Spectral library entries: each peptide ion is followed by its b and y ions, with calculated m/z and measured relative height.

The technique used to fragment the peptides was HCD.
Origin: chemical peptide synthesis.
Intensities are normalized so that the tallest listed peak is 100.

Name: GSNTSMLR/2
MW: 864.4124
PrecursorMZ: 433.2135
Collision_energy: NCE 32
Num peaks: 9
145.061 25 b2
175.119 48 y1
259.104 3 b3
288.203 28 y2
360.151 4 b4
419.243 46 y3
506.276 100 y4
607.323 60 y5
721.366 41 y6

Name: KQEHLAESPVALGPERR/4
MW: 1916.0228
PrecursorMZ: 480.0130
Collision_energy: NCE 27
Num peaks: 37
166.114 9 y2²⁺
175.119 5 y1
262.135 12 b4²⁺
279.161 2 y4²⁺
307.672 4 y5²⁺
318.677 24 b5²⁺
331.220 3 y2
332.198 17 y9³⁺
340.842 1 b9³⁺
354.195 25 b6²⁺
361.209 6 y10³⁺
364.214 3 y6²⁺
386.203 3 b3
399.733 8 y7²⁺
418.717 17 b7²⁺
449.267 10 y8²⁺
462.233 16 b8²⁺
465.597 7 y13³⁺
497.793 66 y9²⁺
510.759 2 b9²⁺
511.283 7 y14³⁺
523.262 53 b4
541.309 59 y10²⁺
554.297 5 y15³⁺
557.315 2 y4
560.293 4 b10²⁺
595.812 4 b11²⁺
596.983 16 y16³⁺
605.831 79 y11²⁺
614.337 3 y5
636.346 4 b5
641.349 100 y12²⁺
697.891 11 y13²⁺
766.421 3 y14²⁺
793.912 1 b15²⁺
836.426 2 b7
923.458 2 b8

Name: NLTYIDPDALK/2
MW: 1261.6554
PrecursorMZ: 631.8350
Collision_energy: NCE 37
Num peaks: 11
147.113 10 y1
228.134 29 b2
260.197 9 y2
329.182 8 b3
331.234 19 y3
446.261 5 y4
543.314 100 y5
658.341 18 y6
771.425 17 y7
934.488 14 y8
1035.536 19 y9

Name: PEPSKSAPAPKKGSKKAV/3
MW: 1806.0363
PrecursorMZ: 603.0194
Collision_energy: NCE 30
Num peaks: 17
189.123 3 y2
227.103 43 b2
317.218 4 y3
471.808 8 y9²⁺
555.853 4 y11²⁺
589.367 6 y6
609.846 2 b12²⁺
634.888 6 y13²⁺
698.935 6 y14²⁺
717.462 5 y7
742.451 6 y15²⁺
790.978 100 y16²⁺
809.967 4 b16²⁺
855.499 5 y17²⁺
865.441 3 b9
942.609 3 y9
1110.699 4 y11

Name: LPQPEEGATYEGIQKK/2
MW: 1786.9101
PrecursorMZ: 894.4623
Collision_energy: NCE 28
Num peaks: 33
147.113 5 y1
211.144 13 b2
275.208 11 y2
339.203 24 b3
403.266 8 y3
516.350 1 y4
565.298 4 b5
573.372 16 y5
612.317 2 y11²⁺
676.838 1 y12²⁺
694.341 8 b6
702.414 7 y6
725.365 67 y13²⁺
751.362 1 b7
789.394 12 y14²⁺
822.399 3 b8
837.920 57 y15²⁺
865.478 7 y7
923.447 3 b9
966.525 12 y8
1037.563 5 y9
1086.510 1 b10
1094.584 21 y10
1215.553 4 b11
1223.627 11 y11
1272.574 7 b12
1352.669 5 y12
1385.658 5 b13
1449.722 100 y13
1513.717 5 b14
1577.781 7 y14
1641.812 1 b15
1674.833 1 y15

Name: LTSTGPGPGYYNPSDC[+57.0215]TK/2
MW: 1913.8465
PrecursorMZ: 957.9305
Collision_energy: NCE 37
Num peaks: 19
147.113 4 y1
215.139 8 b2
248.160 9 y2
408.191 25 y3
523.218 13 y4
610.250 10 y5
651.277 16 y11²⁺
679.788 3 y12²⁺
707.303 100 y6
728.314 11 y13²⁺
756.825 4 y14²⁺
821.346 27 y7
984.409 25 y8
1147.472 9 y9
1204.494 11 y10
1301.547 21 y11
1358.568 14 y12
1455.621 11 y13
1512.642 4 y14